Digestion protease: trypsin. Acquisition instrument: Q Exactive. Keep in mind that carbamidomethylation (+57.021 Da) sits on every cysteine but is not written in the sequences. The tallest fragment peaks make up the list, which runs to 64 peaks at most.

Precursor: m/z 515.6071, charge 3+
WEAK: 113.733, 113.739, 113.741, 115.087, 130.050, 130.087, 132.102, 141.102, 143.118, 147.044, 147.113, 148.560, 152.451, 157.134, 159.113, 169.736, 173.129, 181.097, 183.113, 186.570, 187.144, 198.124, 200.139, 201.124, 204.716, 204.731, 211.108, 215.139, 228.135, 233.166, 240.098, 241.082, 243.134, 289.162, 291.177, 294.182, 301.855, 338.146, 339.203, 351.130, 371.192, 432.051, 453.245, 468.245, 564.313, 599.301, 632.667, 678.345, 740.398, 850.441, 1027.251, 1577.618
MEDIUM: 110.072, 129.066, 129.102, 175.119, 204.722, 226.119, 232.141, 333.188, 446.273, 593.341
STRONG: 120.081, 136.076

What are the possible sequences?
1. LNPQLEEQFLTGR [0.99]

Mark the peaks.
mz,ion
120.08,imm. F
175.12,y1
446.27,y4
333.19,y3
593.34,y5
232.14,y2
211.11,b2-NH3
228.14,b2
339.20,internal-PQL
200.14,a2
468.25,internal-PQLE
678.35,b6-NH3
850.44,y7
371.19,internal-QLE
453.25,b4

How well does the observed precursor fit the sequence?
Error in ppm: 0.0 (calculated m/z 515.6071).

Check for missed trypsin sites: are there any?
No.

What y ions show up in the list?
y1, y2, y3, y4, y5 and y7.